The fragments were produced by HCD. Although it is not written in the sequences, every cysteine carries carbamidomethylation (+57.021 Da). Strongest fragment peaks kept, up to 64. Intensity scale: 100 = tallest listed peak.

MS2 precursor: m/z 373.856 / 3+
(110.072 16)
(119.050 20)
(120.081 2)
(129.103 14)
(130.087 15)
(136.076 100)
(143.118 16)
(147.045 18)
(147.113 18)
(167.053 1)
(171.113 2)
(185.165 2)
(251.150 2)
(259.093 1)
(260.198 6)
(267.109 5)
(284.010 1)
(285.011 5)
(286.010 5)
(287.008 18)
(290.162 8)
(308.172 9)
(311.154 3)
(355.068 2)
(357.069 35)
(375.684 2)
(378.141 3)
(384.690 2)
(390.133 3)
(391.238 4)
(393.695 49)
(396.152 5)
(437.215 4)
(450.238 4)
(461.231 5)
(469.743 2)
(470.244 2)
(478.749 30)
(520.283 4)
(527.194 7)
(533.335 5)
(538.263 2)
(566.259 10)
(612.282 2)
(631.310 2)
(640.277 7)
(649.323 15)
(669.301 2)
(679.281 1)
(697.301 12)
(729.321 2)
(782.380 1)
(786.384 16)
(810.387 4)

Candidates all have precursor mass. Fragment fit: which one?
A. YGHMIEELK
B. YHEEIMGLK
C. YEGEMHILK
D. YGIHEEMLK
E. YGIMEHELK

D
Match counts for b and y ions: 4 for A, 3 for B, 3 for C, 10 for D and 6 for E.

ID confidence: 0.99
Marked peaks: immonium H (110.072); y1-H2O+ (129.103); y1-NH3+ (130.087); immonium Y (136.076); int. GI-CO (143.118); y1+ (147.113); int. GI (171.113); int. IH (251.150); int. EE (259.093); y2+ (260.198); int. HE (267.109); int. GIH (308.172); int. HEE-H2O (378.141); y6-H2O++ (384.690); int. EEM (390.133); y3+ (391.238); y6++ (393.695); int. HEE (396.152); int. GIHE (437.215); y7++ (450.238); y8-H2O++ (469.743); y8-H2O++ isotope (470.244); y8++ (478.749); y4+ (520.283); int. HEEM (527.194); y5-H2O+ (631.310); y5+ (649.323); b6+ (729.321); y6+ (786.384)